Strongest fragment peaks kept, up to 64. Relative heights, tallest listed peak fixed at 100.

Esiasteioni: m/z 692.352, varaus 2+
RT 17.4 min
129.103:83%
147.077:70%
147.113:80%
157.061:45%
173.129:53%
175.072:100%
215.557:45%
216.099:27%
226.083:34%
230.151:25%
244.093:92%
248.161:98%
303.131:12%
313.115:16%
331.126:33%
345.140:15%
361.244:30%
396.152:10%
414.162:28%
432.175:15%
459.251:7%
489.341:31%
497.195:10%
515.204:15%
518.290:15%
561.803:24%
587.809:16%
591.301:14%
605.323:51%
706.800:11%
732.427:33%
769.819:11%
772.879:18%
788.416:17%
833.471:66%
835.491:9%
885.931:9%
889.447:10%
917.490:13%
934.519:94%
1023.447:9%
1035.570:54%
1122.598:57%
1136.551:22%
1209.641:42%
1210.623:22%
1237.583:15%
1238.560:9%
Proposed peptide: SSSSTTTNEKITK
Match probability: 99%
Modifications: none; Cleavages seen: 10 of 12; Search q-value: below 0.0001; Protein: AT-rich interactive domain-containing protein 1A (Arid1a, A2BH40); Protein's organism: Mus musculus; Order not fixed by the main ion series: N8-E9
Annotation: [(129.103, "y_1-18"), (147.077, "a_2"), (147.113, "y_1"), (157.061, "b_2-18"), (175.072, "b_2"), (216.099, "internal TN"), (230.151, "y_2-18"), (244.093, "b_3-18"), (248.161, "y_2"), (331.126, "b_4-18"), (345.140, "internal TNE"), (361.244, "y_3"), (432.175, "b_5-18"), (459.251, "y_8-17^2"), (489.341, "y_4"), (518.290, "y_9^2"), (561.803, "y_10^2"), (605.323, "y_11^2"), (732.427, "y_6"), (833.471, "y_7"), (917.490, "y_8-17"), (934.519, "y_8"), (1023.447, "b_10"), (1035.570, "y_9"), (1122.598, "y_10"), (1136.551, "b_11"), (1209.641, "y_11"), (1237.583, "b_12")]

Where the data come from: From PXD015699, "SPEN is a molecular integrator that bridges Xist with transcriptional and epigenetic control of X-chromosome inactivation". Sample organism: Mus musculus. Sample conditions: material: nuclear extract; extract: GFP-trap immunoprecipitate. For digestion, trypsin was used. Data were collected with HCD fragmentation on Q Exactive HF-X.